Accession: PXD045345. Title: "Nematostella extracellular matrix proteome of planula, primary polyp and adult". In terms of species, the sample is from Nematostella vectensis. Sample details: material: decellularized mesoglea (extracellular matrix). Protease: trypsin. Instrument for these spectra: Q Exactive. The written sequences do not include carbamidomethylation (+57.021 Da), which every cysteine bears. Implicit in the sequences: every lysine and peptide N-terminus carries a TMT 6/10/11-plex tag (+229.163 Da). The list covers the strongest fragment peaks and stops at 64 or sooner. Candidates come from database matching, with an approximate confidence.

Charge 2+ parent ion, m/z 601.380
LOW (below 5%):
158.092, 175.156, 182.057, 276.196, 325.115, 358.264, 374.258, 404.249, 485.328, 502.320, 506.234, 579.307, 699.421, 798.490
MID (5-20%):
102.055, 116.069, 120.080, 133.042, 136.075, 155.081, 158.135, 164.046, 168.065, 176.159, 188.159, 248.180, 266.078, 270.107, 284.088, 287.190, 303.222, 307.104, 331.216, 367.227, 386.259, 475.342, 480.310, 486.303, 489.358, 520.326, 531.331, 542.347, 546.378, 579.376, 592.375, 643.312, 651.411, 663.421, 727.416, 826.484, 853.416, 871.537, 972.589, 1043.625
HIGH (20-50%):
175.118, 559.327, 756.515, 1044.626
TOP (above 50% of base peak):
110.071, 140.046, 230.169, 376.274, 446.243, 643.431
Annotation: 230.169 is intact tag, 303.222 is a1, 331.216 is b1, 358.264 is y1-H2O, 376.274 is y1, 446.243 is b2, 475.342 is y2, 531.331 is a3, 546.378 is y3, 559.327 is b3, 592.375 is prec-H2O²⁺, 643.431 is y4, 699.421 is a5, 727.416 is b5, 756.515 is y5, 798.490 is a6, 826.484 is b6, 871.537 is y6
Best match: TDLPAVK
P(correct): 0.99
Next best: -
Modifications: only the fixed ones
Molecular formula: C49[13C]8H98N10[15N]2O15
Monoisotopic mass: 1200.7484 Da
Bond coverage: 6 of 6
Protein match: Laminin subunit beta-1 (NEMVEDRAFT_v1g187372, A7S9X8)
Protein positions: 1625-1631
Taxon: Nematostella vectensis
Order not fixed by the main ion series: none